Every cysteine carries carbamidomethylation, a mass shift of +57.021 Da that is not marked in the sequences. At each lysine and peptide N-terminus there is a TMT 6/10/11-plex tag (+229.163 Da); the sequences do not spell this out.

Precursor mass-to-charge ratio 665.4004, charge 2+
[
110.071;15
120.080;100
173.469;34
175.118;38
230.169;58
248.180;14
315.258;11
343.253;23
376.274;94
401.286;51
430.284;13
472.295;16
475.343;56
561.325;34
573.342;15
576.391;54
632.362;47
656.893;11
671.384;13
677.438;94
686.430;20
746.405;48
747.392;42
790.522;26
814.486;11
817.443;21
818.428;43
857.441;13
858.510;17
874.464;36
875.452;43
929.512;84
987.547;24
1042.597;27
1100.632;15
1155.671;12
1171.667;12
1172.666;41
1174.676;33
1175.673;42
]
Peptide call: LQ[Deamidated]TIQDLIR
Confidence in the match: 99%
Not ruled out: none
Mods: deamidation on Q2; Calculated mass: 1328.7867 Da; Explained intensity: 30%; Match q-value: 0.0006; Observed mass: 1328.786 Da
Peak identities: y1 at 175.118 | cleaved tag at 230.169 | a1 at 315.258 | b1 at 343.253 | y3 at 401.286 | b2 at 472.295 | b3 at 573.342 | parent-17^2+ at 656.893 | b4 at 686.430 | b5 at 814.486 | y7 at 858.510 | b6 at 929.512 | y8 at 987.547 | b7 at 1042.597 | b8 at 1155.671

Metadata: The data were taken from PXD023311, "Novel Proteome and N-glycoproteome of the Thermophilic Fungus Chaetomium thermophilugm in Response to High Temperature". The sample originates from Thermochaetoides thermophila. Sample conditions: strain: CGMCC 3.17990; material: mycelium; medium: CCM medium; time: 3 days growth; temperature: 30, 50 and 55 °C mixed in one TMT set; fraction: 11. Digest: trypsin. For these measurements the instrument was Q Exactive Plus and fragmentation was done by HCD.